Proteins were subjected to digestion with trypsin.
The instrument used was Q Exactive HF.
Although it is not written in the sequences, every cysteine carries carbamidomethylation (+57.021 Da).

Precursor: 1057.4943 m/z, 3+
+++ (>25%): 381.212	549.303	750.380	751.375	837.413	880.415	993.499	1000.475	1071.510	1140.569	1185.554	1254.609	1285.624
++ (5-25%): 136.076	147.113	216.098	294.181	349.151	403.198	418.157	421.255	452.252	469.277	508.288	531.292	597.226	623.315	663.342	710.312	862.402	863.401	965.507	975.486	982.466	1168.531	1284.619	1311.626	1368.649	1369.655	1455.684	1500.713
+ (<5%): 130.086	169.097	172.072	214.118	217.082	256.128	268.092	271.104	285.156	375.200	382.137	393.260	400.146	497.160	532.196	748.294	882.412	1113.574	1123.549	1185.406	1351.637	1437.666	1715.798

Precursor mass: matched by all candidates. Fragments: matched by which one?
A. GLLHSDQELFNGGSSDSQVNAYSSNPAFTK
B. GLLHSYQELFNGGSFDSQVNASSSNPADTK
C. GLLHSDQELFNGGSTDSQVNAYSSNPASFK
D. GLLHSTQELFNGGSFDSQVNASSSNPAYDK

The answer is C.

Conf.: 99%
Fragment matches: y1 = 147.113 | y2 = 294.181 | y3 = 381.212 | y4 = 452.252 | y5 = 549.303 | y6 = 663.342 | y7 = 750.380 | y8 = 837.413 | y9 = 1000.475 | y10 = 1071.510 | y11 = 1185.554 | y12 = 1284.619 | y16 = 1715.798 | b4 = 421.255 | b5 = 508.288 | b6 = 623.315 | b7 = 751.375 | b8 = 880.415 | b9 = 993.499 | b10 = 1140.569 | b11 = 1254.609 | b12 = 1311.626 | b13 = 1368.649 | b14 = 1455.684 | y1-NH3 = 130.086 | y5-H2O = 531.292 | y9-H2O = 982.466 | y11-NH3 = 1168.531 | b8-H2O = 862.402 | b8-NH3 = 863.401 | b9-H2O = 975.486 | b10-NH3 = 1123.549 | b13-NH3 = 1351.637 | b14-H2O = 1437.666 | a4 = 393.260 | a9 = 965.507 | int(PA) = 169.097 | int(NG) = 172.072 | int(VN) = 214.118 | int(SQ) = 216.098 | int(TD) = 217.082 | int(PAS) = 256.128 | int(VNA) = 285.156 | int(NAY) = 349.151 | int(LFN) = 375.200 | int(PASF) = 403.198 | imm(Y) = 136.076 | y12 iso1 = 1285.624 | b13 iso1 = 1369.655